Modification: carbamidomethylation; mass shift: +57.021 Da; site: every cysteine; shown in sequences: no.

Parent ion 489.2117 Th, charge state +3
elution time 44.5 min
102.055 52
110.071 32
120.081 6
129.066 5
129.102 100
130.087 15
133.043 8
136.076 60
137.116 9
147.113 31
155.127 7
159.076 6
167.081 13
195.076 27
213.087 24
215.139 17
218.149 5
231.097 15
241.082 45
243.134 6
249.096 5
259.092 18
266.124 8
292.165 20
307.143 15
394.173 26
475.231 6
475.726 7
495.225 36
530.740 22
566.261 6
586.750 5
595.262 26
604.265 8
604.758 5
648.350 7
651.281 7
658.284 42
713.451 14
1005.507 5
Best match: EEEEYKYTSCK
How sure: 99%
Molecular formula: C62H92N14O25S; Theoretical neutral mass: 1464.6079 Da; Precursor mass error: +3.7 ppm; Protein's organism: Homo sapiens; Residues whose order the peaks leave open: Y5-K6
Ion assignments: y1-H2O at 129.102, Y immonium at 136.076, a1 at 102.055, b2-H2O at 241.082, y5 at 658.284, y4 at 495.225, y1 at 147.113, y9-H2O²⁺ at 595.262, y3 at 394.173, y8-H2O²⁺ at 530.740, internal-YK at 292.165, b2 at 259.092, a2 at 231.097, y1-NH3 at 130.087, y2 at 307.143, y9²⁺ at 604.265, C(cam) immonium at 133.043, y7²⁺ at 475.231

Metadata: The sample analysed here came from Homo sapiens. The sample: material: formalin-fixed paraffin-embedded tumor tissue; clinical group: diffuse large B-cell lymphoma; mixed: patient tumor and super-SILAC cell line standard; extract: tryptic peptides, strong anion exchange fractionation. Peptides were produced with trypsin as the protease. Peptide fragmentation: HCD.